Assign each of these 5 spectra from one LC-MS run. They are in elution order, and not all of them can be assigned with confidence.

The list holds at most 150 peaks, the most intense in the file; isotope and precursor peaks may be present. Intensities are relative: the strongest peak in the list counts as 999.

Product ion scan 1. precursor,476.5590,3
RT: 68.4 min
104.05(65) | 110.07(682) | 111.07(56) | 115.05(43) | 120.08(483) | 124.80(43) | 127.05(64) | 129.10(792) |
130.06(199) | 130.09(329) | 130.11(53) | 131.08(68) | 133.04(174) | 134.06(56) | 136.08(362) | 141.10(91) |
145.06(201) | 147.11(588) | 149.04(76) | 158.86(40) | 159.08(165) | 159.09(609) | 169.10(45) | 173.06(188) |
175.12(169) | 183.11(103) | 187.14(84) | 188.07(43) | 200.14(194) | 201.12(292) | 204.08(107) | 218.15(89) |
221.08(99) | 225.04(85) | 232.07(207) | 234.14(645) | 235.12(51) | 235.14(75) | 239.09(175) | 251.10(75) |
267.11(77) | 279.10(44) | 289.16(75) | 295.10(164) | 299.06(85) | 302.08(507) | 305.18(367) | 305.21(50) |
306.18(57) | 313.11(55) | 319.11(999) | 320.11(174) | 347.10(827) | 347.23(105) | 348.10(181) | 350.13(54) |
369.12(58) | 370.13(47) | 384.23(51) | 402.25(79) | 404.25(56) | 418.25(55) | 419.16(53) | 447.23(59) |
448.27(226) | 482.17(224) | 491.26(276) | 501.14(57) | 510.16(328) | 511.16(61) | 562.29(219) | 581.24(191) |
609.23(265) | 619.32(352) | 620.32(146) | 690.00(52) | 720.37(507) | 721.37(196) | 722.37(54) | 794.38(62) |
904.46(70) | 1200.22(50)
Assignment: C(+57.02)ADYVVTGAWSAK
Confidence: 99%
Cleavages seen: 11 of 12
Organism: Homo sapiens
Fragment matches: a3 at 319.11, b3 at 347.10, y1-H2O at 129.10, immonium W at 159.09, y1 at 147.11, y7 at 720.37, y3 at 305.18, immonium Y at 136.08, y6 at 619.32, y1-NH3 at 130.09, b4 at 510.16, y2-NH3 at 201.12, y4 at 491.26, b5 at 609.23, a4 at 482.17, y5 at 562.29, b2 at 232.07, y7 13C at 721.37, y2-H2O at 200.14, a5 at 581.24, b3 13C at 348.10, a3 13C at 320.11, a1 at 133.04, int(TG) at 159.08, y6 13C at 620.32, a2 at 204.08, y2 at 218.15, int(DY-CO) at 251.10, int(TG-CO) at 131.08, b4 13C at 511.16, y3 13C at 306.18, int(ADY) at 350.13, y7 13C2 at 722.37, y1-H2O 13C at 130.11, int(DY) at 279.10

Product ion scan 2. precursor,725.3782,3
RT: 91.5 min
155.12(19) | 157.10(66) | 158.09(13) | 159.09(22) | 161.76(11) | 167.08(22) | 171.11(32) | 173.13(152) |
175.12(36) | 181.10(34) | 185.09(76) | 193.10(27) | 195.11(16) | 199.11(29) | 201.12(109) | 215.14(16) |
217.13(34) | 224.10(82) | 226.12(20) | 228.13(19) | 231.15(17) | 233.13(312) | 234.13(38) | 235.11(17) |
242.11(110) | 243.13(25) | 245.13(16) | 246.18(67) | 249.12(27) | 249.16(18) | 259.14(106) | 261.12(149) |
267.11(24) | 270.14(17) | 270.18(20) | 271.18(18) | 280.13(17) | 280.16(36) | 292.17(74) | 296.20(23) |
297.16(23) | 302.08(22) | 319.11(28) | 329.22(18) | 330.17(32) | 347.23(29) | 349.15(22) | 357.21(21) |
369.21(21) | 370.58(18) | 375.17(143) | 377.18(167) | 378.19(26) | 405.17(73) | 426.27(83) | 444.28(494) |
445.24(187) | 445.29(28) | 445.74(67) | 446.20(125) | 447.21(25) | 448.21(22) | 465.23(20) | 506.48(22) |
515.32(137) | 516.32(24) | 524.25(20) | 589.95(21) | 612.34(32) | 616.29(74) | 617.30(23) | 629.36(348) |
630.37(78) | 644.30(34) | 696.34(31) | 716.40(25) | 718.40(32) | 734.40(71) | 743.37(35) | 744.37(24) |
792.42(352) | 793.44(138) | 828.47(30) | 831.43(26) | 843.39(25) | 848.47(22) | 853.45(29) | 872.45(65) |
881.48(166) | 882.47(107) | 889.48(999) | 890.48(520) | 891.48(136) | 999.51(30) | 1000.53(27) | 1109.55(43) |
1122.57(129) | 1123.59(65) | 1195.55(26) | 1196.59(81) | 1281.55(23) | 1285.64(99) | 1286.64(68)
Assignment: YKLSLEFPSGYPYNAPTVK
Confidence: 99%
Cleavages seen: 13 of 18
Organism: Homo sapiens
Fragment matches: y8 at 889.48, y8 13C at 890.48, y4 at 444.28, y7 at 792.42, y6 at 629.36, int(YP-CO) at 233.13, y8(2+) at 445.24, b7 at 881.48, int(LS-CO) at 173.13, int(YP) at 261.12, int(PYN) at 375.17, y5 at 515.32, y8 13C2 at 891.48, b10 at 1122.57, int(PSG) at 242.11, int(LS) at 201.12, b11 at 1285.64, y4-H2O at 426.27, int(PSG-H2O) at 224.10, y11 at 1196.59, y6 13C at 630.37, int(PS) at 185.09, b2 at 292.17, int(PSGY) at 405.17, b6 at 734.40, b11 13C at 1286.64, y2 at 246.18, int(PS-CO) at 157.10, y8-NH3 at 872.45, y10 at 1109.55, int(YP-CO) 13C at 234.13, int(PT-H2O) at 181.10, int(PYNAPT) at 644.30, y6-NH3 at 612.34, int(SLE) at 330.17, int(PT-CO) at 171.11, y3 at 347.23, int(PT) at 199.11, int(LE) at 243.13, b6-H2O at 716.40, y5 13C at 516.32, int(YNA) at 349.15, int(PS-H2O) at 167.08, int(APTV) at 369.21, y3-H2O at 329.22, y5-H2O(2+) at 249.16, int(APT) at 270.14, int(LE-CO) at 215.14

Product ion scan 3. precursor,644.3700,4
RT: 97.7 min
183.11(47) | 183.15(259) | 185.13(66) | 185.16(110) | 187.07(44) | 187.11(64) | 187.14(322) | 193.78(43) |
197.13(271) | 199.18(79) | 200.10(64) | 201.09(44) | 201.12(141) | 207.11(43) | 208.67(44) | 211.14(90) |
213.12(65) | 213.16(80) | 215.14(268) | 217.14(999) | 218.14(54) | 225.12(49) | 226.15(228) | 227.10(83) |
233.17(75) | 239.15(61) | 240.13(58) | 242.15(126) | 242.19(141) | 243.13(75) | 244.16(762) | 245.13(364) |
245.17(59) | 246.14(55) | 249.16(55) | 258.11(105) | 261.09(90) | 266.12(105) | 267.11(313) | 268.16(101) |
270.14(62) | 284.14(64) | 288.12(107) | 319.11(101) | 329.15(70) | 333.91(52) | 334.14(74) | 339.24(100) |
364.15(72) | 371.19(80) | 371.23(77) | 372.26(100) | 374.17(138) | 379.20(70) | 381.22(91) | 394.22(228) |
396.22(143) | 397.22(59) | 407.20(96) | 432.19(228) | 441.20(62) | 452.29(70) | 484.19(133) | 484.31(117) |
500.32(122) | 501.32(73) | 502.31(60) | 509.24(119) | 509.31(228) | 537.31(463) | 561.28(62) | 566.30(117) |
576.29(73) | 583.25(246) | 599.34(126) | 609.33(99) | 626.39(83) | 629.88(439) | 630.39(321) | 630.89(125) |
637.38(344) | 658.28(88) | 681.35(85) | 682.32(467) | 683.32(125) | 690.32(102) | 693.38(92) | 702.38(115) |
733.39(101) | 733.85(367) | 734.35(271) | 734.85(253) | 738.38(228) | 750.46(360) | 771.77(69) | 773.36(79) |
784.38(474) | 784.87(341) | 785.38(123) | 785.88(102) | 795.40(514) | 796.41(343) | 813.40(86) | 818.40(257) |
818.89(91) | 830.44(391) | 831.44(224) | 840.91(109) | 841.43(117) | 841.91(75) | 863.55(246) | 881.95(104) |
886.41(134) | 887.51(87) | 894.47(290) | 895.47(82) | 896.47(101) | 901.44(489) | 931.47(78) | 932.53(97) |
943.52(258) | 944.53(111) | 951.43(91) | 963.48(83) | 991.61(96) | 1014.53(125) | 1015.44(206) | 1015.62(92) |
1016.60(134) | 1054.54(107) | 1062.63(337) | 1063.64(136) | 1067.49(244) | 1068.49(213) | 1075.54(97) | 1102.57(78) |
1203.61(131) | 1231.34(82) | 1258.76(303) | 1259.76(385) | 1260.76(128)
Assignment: LMEPLKYAEQLPVAQIIHQKPK
Confidence: 99%
Cleavages seen: 13 of 21
Organism: Homo sapiens
Fragment matches: a2 at 217.14, y2 at 244.16, y11(2+) at 629.88, y11 13C at 1259.76, b2 at 245.13, y6 at 750.46, y5 at 637.38, y9 at 1062.63, y11(2+) 13C at 630.39, y11 at 1258.76, y7 at 863.55, int(HQK) at 394.22, int(PVAQI) at 509.31, y2-H2O at 226.15, int(PVAQ) at 396.22, b3 at 374.17, b10 at 1203.61, y11 13C2 at 1260.76, y4-NH3(2+) at 242.15, y11(2+) 13C2 at 630.89, y4 at 500.32, b5-H2O at 566.30, int(PLKYAE) at 702.38, int(PVA) at 268.16, y3 at 372.26, int(PLK) at 339.24, b9 at 1075.54, y8 at 991.61, int(EQL) at 371.19, y4 13C at 501.32, int(YAE) at 364.15, int(AEQ) at 329.15, y2 13C at 245.17, b2 13C at 246.14, a2 13C at 218.14

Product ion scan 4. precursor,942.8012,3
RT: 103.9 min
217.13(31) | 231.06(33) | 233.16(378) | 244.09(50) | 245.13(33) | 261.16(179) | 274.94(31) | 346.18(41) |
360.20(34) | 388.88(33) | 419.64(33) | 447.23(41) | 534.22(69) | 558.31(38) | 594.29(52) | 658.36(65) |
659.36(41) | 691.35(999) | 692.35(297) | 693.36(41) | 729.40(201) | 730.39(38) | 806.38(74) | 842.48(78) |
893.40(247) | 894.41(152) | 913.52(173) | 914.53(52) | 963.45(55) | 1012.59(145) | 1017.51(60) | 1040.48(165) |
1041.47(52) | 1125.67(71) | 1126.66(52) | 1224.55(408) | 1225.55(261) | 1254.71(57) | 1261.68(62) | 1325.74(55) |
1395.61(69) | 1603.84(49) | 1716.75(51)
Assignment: FIIDNTKGQMLGLGNPSFSDPFTGGGR
Confidence: 90%
Cleavages seen: 12 of 26
Organism: Homo sapiens
Fragment matches: y7 at 691.35, y12 at 1224.55, a2 at 233.16, y7 13C at 692.35, y12 13C at 1225.55, y9 at 893.40, b2 at 261.16, y10 at 1040.48, y8 at 806.38, y14 at 1395.61, int(PSFSD) at 534.22, b11 at 1261.68, b9 at 1017.51, y10 13C at 1041.47, y6 at 594.29, y5 at 447.23, y4 at 346.18, int(ML) at 245.13, int(ML-CO) at 217.13

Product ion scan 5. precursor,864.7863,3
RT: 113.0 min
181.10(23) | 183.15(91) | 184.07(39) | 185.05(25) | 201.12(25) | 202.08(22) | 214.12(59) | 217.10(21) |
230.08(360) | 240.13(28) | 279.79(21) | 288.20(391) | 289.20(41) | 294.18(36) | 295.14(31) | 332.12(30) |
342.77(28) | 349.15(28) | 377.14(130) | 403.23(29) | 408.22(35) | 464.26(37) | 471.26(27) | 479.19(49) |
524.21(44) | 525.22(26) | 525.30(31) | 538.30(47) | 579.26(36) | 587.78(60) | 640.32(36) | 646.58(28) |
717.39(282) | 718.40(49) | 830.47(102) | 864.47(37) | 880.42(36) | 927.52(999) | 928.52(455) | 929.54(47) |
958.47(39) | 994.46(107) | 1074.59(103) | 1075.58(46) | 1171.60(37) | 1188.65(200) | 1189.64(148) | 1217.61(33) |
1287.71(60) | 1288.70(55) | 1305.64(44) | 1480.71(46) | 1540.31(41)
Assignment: N(+0.98)NFFVEKNPTIVNFPITNVDLR
Confidence: 50%
Also possible: NN(+0.98)FFVEKNPTIVNFPITNVDLR - 50%
Positional isomers that this scan does not fully resolve.
Organism: Homo sapiens
Fragment matches for the first candidate: y8 at 927.52, y8 13C at 928.52, y2 at 288.20, b2 at 230.08, y6 at 717.39, y10 at 1188.65, b3 at 377.14, b8 at 994.46, y9 at 1074.59, y7 at 830.47, b10-H2O(2+) at 587.78, y11 at 1287.71, int(VN) at 214.12, y6 13C at 718.40, b4 at 524.21, b11 at 1305.64, y2 13C at 289.20, y8(2+) at 464.26, y10-NH3 at 1171.60, int(PITNVD) at 640.32, b7 at 880.42, int(FF) at 295.14, y3 at 403.23, a3 at 349.15, b4 13C at 525.22, a2 at 202.08

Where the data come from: Biological source: Homo sapiens. Recorded for this sample: material: cultured cells; fraction: HILIC fraction 11. The protein sample was treated with trypsin for digestion. Fragmented using HCD.